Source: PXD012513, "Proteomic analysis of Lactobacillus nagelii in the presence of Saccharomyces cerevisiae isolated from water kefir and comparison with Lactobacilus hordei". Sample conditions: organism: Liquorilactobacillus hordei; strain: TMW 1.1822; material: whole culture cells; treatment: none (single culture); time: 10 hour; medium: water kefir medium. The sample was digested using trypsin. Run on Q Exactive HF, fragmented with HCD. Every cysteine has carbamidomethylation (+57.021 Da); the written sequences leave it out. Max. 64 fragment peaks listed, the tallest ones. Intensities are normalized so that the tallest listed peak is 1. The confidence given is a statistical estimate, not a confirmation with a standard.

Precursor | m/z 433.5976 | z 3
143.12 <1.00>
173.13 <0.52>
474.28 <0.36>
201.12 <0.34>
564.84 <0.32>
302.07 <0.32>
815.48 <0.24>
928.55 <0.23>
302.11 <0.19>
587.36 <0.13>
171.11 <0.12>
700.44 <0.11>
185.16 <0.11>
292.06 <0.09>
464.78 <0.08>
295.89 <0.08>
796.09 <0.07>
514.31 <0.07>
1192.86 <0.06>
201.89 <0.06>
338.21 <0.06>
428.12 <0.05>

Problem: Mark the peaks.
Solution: y4 = 474.28; y5 +L = 587.36; y6 +L = 700.44; y7 +D = 815.48; y8 +L = 928.55; y8^2+ = 464.78; y9^2+ +V = 514.31; y10^2+ +T = 564.84; b2 +GI = 171.11; a2 = 143.12; int. TV-28 = 173.13; int. TV = 201.12

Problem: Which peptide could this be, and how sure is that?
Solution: GITVLDLLGNRK [firm, 99%]

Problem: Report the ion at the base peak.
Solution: mz=143.12; ion=a2; description=the first 2 residues (GI), charge 1+, minus CO

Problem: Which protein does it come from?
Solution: Adapter protein MecA (mecA, A0A3Q8CJY5, Liquorilactobacillus hordei), residues 24 to 35.

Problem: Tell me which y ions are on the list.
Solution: y4, y5, y6, y7, y8, y9 and y10.

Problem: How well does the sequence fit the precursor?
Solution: Theoretical m/z = 433.5979, thus error = -0.6 ppm.